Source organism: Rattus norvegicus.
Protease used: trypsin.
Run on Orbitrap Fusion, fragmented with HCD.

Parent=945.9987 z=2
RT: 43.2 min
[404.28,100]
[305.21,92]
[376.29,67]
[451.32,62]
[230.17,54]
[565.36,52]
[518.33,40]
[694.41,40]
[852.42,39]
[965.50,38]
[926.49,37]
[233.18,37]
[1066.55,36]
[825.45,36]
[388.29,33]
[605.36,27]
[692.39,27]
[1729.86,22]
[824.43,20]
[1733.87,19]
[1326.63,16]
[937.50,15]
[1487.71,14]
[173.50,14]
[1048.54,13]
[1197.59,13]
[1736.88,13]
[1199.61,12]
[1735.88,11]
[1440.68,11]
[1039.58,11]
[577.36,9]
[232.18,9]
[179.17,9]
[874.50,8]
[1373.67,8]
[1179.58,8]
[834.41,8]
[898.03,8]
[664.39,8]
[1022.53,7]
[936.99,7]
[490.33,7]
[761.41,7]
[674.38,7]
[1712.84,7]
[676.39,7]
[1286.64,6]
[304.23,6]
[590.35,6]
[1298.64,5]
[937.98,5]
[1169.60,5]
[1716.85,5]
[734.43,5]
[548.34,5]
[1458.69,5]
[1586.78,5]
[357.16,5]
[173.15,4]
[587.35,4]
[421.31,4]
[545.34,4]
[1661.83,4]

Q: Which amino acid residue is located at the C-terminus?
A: Lysine, written K.

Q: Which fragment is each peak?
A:
- y1 +K[+304.2071], 451.32
- y2 +N, 565.36
- y3 +E, 694.41
- y4 +M, 825.45
- y5 +T, 926.49
- y6 +L, 1039.58
- y7 +C[+57.0215], 1199.61
- y8 +S, 1286.64
- y9 +S, 1373.67
- y10 +N, 1487.71
- b1 +[+304.2071]-V, 404.28
- b2 +N, 518.33
- b3 +S, 605.36
- b4 +S, 692.39
- b5 +C[+57.0215], 852.42
- b6 +L, 965.50
- b7 +T, 1066.55
- b8 +M, 1197.59
- b9 +E, 1326.63
- b10 +N, 1440.68
- y2-17, 548.34
- y3-18, 676.39
- b3-18, 587.35
- b4-18, 674.38
- b5-18, 834.41
- b7-18, 1048.54
- b8-18, 1179.58
- a1, 376.29
- a2, 490.33
- a3, 577.36
- a4, 664.39
- a5, 824.43
- a8, 1169.60
- a9, 1298.64
- precursor-18^2, 936.99
- tag ion, 305.21
- precursor-18^2 13C, 937.50

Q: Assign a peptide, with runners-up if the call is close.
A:
#1 [+304.2071]-VNSSC[+57.0215]LTMENK[+304.2071]: 0.99

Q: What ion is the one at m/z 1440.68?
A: Assignment for m/z 1440.68: b10, i.e. the first 10 residues (VNSSCLTMEN), charge 1+.

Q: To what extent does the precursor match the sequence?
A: Against the calculated m/z of 945.9991, the error is -0.4 ppm.

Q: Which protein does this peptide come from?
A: Microtubule-actin cross-linking factor 1 (Macf1, D3ZHV2), residues 3045 to 3055.

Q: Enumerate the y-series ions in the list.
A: y1, y2, y3, y4, y5, y6, y7, y8, y9 and y10.